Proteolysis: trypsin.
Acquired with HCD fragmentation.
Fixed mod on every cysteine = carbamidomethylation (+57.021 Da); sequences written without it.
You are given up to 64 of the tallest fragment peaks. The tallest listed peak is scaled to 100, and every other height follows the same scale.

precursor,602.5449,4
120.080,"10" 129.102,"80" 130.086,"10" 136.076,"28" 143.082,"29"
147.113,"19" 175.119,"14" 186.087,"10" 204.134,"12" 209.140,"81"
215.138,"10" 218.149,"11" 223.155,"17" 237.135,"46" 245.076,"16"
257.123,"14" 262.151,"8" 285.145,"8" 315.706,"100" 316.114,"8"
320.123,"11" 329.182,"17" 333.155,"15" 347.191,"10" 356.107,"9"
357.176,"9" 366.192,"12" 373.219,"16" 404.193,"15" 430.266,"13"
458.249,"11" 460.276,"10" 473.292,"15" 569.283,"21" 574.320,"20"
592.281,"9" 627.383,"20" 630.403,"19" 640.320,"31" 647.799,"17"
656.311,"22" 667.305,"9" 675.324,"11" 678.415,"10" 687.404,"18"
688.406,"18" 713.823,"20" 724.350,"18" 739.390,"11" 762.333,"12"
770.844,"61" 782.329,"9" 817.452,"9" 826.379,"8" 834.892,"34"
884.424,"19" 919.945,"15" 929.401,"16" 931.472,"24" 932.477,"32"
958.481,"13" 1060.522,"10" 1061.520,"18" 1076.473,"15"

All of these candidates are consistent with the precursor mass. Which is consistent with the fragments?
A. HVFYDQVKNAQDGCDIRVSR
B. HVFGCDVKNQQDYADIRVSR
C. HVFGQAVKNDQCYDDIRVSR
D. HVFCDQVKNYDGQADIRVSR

Option C. Ion matches (b and y): 8 for A, 9 for B, 20 for C and 10 for D.

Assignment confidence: 99%
Labelled peaks: 315.706 (y5 2+); 209.140 (a2); 770.844 (y12 2+); 237.135 (b2); 834.892 (y13 2+); 640.320 (b6); 136.076 (Y immonium); 656.311 (y10 2+); 569.283 (b5); 713.823 (y11 2+); 884.424 (y14 2+); 630.403 (y5); 724.350 (y18 3+); 647.799 (y10-NH3 2+); 373.219 (y6 2+); 333.155 (int. FGQ); 919.945 (y15 2+); 404.193 (int. FGQA); 175.119 (y1); 257.123 (int. GQA); 366.192 (b10 3+); 762.333 (y12-NH3 2+); 675.324 (y17 3+); 739.390 (b7); 120.080 (F immonium); 186.087 (int. GQ); 592.281 (y9 2+); 285.145 (b5 2+); 262.151 (y2); 826.379 (y13-NH3 2+)